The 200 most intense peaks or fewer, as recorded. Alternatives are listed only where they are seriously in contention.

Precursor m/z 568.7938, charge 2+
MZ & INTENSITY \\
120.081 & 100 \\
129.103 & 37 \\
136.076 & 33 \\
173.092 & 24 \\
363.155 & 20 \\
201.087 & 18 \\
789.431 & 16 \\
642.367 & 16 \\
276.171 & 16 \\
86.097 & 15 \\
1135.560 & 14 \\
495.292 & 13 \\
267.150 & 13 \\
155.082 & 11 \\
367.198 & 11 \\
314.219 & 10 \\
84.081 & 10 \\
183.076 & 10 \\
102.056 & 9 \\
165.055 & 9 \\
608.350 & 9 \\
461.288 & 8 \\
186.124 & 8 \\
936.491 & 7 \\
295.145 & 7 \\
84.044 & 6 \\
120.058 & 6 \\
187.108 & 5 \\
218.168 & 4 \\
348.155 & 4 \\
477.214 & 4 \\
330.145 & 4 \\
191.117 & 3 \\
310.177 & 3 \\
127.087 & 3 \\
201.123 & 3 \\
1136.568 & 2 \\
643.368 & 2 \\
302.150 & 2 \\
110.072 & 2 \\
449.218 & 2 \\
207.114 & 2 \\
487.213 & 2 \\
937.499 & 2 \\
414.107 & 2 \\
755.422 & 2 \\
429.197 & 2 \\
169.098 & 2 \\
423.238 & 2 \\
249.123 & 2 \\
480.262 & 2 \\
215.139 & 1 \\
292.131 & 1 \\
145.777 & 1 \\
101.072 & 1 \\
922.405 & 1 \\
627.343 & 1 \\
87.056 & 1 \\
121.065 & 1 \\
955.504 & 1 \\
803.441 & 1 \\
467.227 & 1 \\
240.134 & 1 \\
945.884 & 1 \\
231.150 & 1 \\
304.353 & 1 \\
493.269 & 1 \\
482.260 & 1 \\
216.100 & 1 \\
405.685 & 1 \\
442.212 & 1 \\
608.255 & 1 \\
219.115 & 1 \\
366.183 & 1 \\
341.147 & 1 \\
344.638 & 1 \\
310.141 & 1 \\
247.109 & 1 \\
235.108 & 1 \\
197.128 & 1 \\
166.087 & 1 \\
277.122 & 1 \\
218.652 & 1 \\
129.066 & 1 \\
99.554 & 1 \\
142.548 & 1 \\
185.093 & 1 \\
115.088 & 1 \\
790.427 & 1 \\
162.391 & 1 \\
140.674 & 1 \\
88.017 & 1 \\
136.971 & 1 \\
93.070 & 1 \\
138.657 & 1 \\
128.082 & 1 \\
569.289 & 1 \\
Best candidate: EAFFFKGKY (99%)
Modifications: none | Precursor error: +2.5 ppm | Explained intensity: 65% | Protein match: Matrix metalloproteinase-17 (MMP17, Q9ULZ9) | Observed mass: 1135.573 Da
Peak labels: 120.081: imm F, 136.076: imm Y, 173.092: a2, 201.087: b2, 789.431: y6, 642.367: y5, 276.171: internal-FK, 495.292: y4, 267.150: internal-FF-CO, 367.198: y3, 314.219: internal-KGK, 84.081: imm K-NH3, 183.076: b2-H2O, 102.056: a1, 461.288: internal-FKGK, 186.124: internal-KG, 936.491: y7, 295.145: internal-FF, 84.044: imm E-H2O, 348.155: b3, 477.214: b4-H2O, 330.145: b3-H2O, 191.117: internal-AF-CO, 310.177: y2, 643.368: y5 iso1, 937.499: y7 iso1, 423.238: internal-FFK, 480.262: internal-FFKG, 955.504: b8, 442.212: internal-FFF, 219.115: internal-AF, 366.183: internal-AFF

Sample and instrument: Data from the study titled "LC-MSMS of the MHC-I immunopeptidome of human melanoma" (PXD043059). The specimen is from Homo sapiens. The sample: extract: MHC class I immunoprecipitated peptides. The peptides under study were measured in the absence of a protease digestion step. The instrument in this experiment was orbitrap.